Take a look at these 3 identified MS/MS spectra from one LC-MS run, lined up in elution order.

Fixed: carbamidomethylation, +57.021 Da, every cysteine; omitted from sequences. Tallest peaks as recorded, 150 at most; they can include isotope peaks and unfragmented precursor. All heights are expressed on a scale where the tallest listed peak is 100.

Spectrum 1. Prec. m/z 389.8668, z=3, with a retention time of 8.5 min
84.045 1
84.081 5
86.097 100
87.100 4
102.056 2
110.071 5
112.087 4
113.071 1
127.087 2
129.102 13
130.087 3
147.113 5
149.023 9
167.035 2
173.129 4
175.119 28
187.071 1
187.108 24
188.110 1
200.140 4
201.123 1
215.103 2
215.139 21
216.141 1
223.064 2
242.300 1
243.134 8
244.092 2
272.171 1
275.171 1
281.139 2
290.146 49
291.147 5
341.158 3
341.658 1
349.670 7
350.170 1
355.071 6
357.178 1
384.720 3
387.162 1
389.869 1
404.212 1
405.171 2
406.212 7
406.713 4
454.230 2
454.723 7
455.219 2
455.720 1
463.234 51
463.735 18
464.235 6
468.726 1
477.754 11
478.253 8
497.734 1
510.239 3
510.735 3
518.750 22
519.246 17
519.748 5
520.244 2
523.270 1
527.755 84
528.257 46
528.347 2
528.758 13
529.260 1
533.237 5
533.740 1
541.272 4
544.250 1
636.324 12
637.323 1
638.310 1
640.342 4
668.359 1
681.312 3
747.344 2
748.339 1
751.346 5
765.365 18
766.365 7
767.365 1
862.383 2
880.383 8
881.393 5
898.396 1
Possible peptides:
  IENIHRDDR - very high
Calculated monoisotopic mass: 1166.5792 Da; Matched intensity: 69%; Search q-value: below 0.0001; Species: Nasonia vitripennis; Order not shown by the fragments: none
Peak identities:
* 84.05 = immonium E-H2O
* 86.10 = immonium L/I
* 87.10 = immonium L/I isotope
* 102.06 = immonium E
* 110.07 = immonium H
* 112.09 = immonium R-NH3
* 175.12 = y1+
* 215.14 = a2+
* 216.14 = a2+ isotope
* 243.13 = b2+
* 244.09 = internal EN
* 281.14 = y4++
* 290.15 = y2+
* 291.15 = y2+ isotope
* 341.16 = y5-NH3++
* 341.66 = y5-NH3++ isotope
* 349.67 = y5++
* 350.17 = y5++ isotope
* 357.18 = b3+
* 387.16 = y3-H2O+
* 389.87 = parent+++
* 405.17 = y3+
* 406.21 = y6++
* 406.71 = y6++ isotope
* 454.23 = y7-H2O++
* 454.72 = y7-NH3++
* 463.23 = y7++
* 463.74 = y7++ isotope
* 464.24 = y7++ 2nd isotope
* 518.75 = y8-H2O++
* 527.76 = y8++
* 528.26 = y8++ isotope
* 528.76 = y8++ 2nd isotope
* 529.26 = y8++ 3rd isotope
* 544.25 = y4-NH3+
* 681.31 = y5-NH3+

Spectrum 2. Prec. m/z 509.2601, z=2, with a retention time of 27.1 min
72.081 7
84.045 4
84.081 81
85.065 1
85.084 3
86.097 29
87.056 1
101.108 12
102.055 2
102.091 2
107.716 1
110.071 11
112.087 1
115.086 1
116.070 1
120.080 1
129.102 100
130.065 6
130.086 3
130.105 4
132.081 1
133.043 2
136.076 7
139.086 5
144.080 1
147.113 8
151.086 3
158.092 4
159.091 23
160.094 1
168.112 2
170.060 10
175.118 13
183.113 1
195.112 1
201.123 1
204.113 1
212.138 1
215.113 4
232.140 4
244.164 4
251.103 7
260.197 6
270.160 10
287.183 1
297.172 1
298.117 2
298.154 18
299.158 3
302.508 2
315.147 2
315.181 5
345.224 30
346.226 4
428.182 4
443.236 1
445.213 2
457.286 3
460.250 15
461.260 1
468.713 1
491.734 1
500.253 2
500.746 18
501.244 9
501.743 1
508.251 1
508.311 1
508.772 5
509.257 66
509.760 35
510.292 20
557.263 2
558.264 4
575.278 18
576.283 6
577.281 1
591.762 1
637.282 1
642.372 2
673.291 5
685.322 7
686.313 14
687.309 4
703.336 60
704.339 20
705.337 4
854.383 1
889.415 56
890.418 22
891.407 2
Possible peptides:
  KWQDDLGR - very high
Calculated monoisotopic mass: 1016.5039 Da; Matched intensity: 69%; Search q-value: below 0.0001; Species: Nasonia vitripennis; Order not shown by the fragments: none
Peak identities:
* 84.05 = immonium Q-NH3
* 84.08 = immonium K-NH3
* 85.08 = immonium K-NH3 isotope
* 86.10 = immonium L/I
* 101.11 = a1+
* 112.09 = immonium R-NH3
* 158.09 = y1-NH3+
* 159.09 = immonium W
* 160.09 = immonium W isotope
* 175.12 = y1+
* 215.11 = y2-NH3+
* 232.14 = y2+
* 287.18 = a2+
* 297.17 = b2-H2O+
* 298.15 = b2-NH3+
* 299.16 = b2-NH3+ isotope
* 315.15 = internal WQ
* 315.18 = b2+
* 345.22 = y3+
* 346.23 = y3+ isotope
* 443.24 = b3+
* 445.21 = y7++
* 460.25 = y4+
* 500.25 = parent-H2O++
* 500.75 = parent-NH3++
* 501.24 = parent-NH3++ isotope
* 501.74 = parent-NH3++ 2nd isotope
* 509.26 = parent++
* 509.76 = parent++ isotope
* 557.26 = y5-H2O+
* 558.26 = b4+
* 575.28 = y5+
* 576.28 = y5+ isotope
* 673.29 = b5+
* 685.32 = y6-H2O+
* 686.31 = y6-NH3+
* 703.34 = y6+
* 704.34 = y6+ isotope
* 705.34 = y6+ 2nd isotope
* 889.42 = y7+
* 890.42 = y7+ isotope

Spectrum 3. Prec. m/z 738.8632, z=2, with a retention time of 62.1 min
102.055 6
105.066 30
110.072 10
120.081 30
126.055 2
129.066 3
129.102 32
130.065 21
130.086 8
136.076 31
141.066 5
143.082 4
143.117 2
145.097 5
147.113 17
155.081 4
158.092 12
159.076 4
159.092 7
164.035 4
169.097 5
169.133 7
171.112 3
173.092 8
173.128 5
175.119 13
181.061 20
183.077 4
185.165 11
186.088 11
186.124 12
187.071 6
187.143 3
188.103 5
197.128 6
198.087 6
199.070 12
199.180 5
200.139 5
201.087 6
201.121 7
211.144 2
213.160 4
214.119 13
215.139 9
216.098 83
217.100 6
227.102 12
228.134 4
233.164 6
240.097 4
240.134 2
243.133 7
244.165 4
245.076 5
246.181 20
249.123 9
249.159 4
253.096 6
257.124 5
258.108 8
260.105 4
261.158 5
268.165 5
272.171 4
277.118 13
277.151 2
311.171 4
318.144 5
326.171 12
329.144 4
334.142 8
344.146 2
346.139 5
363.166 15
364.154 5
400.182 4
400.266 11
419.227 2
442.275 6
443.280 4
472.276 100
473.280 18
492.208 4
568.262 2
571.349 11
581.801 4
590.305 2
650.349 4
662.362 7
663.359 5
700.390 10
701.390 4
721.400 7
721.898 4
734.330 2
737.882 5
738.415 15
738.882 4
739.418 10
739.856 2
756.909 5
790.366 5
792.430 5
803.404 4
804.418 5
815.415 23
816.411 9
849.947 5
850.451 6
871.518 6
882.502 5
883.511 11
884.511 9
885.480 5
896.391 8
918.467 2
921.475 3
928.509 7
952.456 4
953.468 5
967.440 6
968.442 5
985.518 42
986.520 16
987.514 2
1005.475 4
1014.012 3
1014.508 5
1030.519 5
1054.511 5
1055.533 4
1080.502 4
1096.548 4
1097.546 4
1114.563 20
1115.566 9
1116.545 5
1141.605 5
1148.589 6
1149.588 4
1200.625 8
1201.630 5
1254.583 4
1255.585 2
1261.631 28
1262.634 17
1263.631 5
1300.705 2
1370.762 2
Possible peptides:
  SQFEGLDEVPEVK - very high
Calculated monoisotopic mass: 1475.7144 Da; Matched intensity: 50%; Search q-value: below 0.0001; Order not shown by the fragments: S1-Q2, G5-L6, P10-E11
Peak identities:
* 102.06 = immonium E
* 120.08 = immonium F
* 129.10 = y1-H2O+
* 130.09 = y1-NH3+
* 143.12 = internal GL-CO
* 147.11 = y1+
* 159.08 = internal EG-CO
* 169.13 = internal VP-CO
* 171.11 = internal GL
* 187.07 = internal EG
* 188.10 = a2+
* 197.13 = internal VP
* 198.09 = b2-H2O+
* 199.07 = b2-NH3+
* 216.10 = b2+
* 217.10 = b2+ isotope
* 227.10 = internal PE
* 245.08 = internal DE
* 246.18 = y2+
* 249.12 = internal FE-CO
* 277.12 = internal FE
* 326.17 = internal EVP
* 334.14 = internal FEG
* 344.15 = internal DEV
* 346.14 = b3-NH3+
* 363.17 = b3+
* 472.28 = y4+
* 473.28 = y4+ isotope
* 492.21 = b4+
* 571.35 = y5+
* 700.39 = y6+
* 701.39 = y6+ isotope
* 815.42 = y7+
* 816.41 = y7+ isotope
* 985.52 = y9+
* 986.52 = y9+ isotope
* 1096.55 = y10-H2O+
* 1097.55 = y10-H2O+ isotope
* 1114.56 = y10+
* 1115.57 = y10+ isotope
* 1261.63 = y11+
* 1262.63 = y11+ isotope
* 1263.63 = y11+ 2nd isotope

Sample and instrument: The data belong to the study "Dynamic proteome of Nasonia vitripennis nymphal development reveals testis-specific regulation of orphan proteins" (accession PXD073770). Source organism: Nasonia vitripennis. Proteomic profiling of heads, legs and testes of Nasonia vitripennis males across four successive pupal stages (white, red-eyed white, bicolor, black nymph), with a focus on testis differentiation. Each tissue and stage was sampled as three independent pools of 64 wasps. Digestion of the proteins employed trypsin. Spectra were acquired on Q Exactive HF.